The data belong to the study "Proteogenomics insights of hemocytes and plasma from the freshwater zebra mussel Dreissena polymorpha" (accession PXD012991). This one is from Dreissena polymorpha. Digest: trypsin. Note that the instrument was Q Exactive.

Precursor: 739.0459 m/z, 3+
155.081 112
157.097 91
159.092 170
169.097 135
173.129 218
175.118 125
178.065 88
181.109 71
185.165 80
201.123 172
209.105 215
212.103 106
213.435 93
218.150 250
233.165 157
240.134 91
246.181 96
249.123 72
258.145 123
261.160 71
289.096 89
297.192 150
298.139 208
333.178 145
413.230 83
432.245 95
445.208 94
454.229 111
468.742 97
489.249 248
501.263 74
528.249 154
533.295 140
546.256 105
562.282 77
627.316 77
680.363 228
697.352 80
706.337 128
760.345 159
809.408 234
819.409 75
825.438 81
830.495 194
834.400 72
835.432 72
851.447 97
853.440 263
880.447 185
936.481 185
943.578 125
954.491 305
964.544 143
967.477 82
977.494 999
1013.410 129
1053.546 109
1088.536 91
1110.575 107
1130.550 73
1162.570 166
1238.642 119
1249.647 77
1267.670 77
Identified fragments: 218.15 -> y2 +AK, 333.18 -> y3 +D, 432.25 -> y4 +V, 533.30 -> y5 +T, 680.36 -> y6 +F, 809.41 -> y7 +E, 880.45 -> y8 +A, 977.49 -> y9 +P, 489.25 -> y9 2+, 1162.57 -> y11 +GQ, 155.08 -> b2 +GP, 212.10 -> b3 +G, 454.23 -> b5 +LE, 697.35 -> b7 +KD, 853.44 -> b9 +GV, 954.49 -> b10 +T, 1053.55 -> b11 +V, 1110.58 -> b12 +G, 1238.64 -> b13 +Q, 201.12 -> y2-NH3, 258.15 -> y5-H2O 2+, 1088.54 -> y10-NH3, 835.43 -> b9-H2O, 936.48 -> b10-H2O, 468.74 -> b10-H2O 2+, 157.10 -> int. GV, 169.10 -> int. PA, 249.12 -> int. FT, 298.14 -> int. PAE, 445.21 -> int. PAEF, 546.26 -> int. PAEFT
Proposed sequence: GPGLEKDGVTVGQPAEFTVDAK [almost certain, 99%]
Molecular formula: C97H155N25O34
Precursor error: -0.4 ppm
Intensity explained: 60%
Source protein: Uncharacterized protein (DPMN_118122, A0A9D4JN80)
Position in protein: 454-475
Protein's organism: Dreissena polymorpha